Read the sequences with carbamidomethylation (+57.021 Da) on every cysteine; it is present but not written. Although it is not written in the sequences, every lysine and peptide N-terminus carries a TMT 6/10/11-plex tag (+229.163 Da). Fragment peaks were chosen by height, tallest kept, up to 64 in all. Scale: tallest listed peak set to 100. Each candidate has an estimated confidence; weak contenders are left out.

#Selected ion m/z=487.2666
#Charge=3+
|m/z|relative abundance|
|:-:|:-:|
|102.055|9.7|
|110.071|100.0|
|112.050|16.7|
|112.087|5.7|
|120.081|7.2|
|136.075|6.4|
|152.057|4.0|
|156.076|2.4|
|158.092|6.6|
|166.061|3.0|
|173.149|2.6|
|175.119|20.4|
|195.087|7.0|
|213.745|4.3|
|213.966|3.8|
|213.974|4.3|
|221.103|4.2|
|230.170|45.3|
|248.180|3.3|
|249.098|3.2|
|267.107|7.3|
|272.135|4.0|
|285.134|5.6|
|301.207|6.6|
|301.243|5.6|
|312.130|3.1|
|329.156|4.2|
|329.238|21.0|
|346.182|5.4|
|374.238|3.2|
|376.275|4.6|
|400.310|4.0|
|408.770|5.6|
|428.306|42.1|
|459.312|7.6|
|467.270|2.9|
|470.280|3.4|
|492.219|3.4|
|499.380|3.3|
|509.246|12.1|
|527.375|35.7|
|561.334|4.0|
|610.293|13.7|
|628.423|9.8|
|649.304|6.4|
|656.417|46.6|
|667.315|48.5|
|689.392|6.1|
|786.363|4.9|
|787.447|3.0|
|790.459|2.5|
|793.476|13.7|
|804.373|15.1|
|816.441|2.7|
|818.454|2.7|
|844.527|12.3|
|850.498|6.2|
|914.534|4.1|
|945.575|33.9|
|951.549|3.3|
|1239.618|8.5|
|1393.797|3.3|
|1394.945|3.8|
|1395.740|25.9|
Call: VVVEHGTYGNR
ID confidence: confident, 99%
Modifications: only the fixed ones
Formula: C61[13C]4H103N18[15N]O19
Calculated mass: 1458.7782 Da
Bonds covered: 9 of 10
Observed mass: 1458.778 Da
Ion assignments:
m/z 175.119: y1
m/z 346.182: y3
m/z 509.246: y4
m/z 610.293: y5
m/z 667.315: y6
m/z 804.373: y7
m/z 329.238: b1
m/z 428.306: b2
m/z 527.375: b3
m/z 656.417: b4
m/z 793.476: b5
m/z 850.498: b6
m/z 951.549: b7
m/z 158.092: y1-NH3
m/z 272.135: y2-NH3
m/z 329.156: y3-NH3
m/z 492.219: y4-NH3
m/z 649.304: y6-H2O
m/z 786.363: y7-H2O
m/z 467.270: b7-H2O++
m/z 301.243: a1
m/z 400.310: a2
m/z 499.380: a3
m/z 628.423: a4
m/z 195.087: int HG
m/z 249.098: int EH-H2O
m/z 267.107: int EH
m/z 102.055: immonium E
m/z 110.071: immonium H
m/z 112.087: immonium R-NH3
m/z 136.075: immonium Y
m/z 230.170: whole tag

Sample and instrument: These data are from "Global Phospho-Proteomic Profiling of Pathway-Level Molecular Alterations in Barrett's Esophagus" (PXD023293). Organism(s): Homo sapiens. Recorded for this sample: material: esophageal biopsy; multiplexed: Barrett's esophagus, paired adjacent normal and non-Barrett's control biopsies. The digestion used trypsin. Mass spectrometer: Q Exactive HF-X. Charge deconvolution was applied to those fragments whose charge was readable.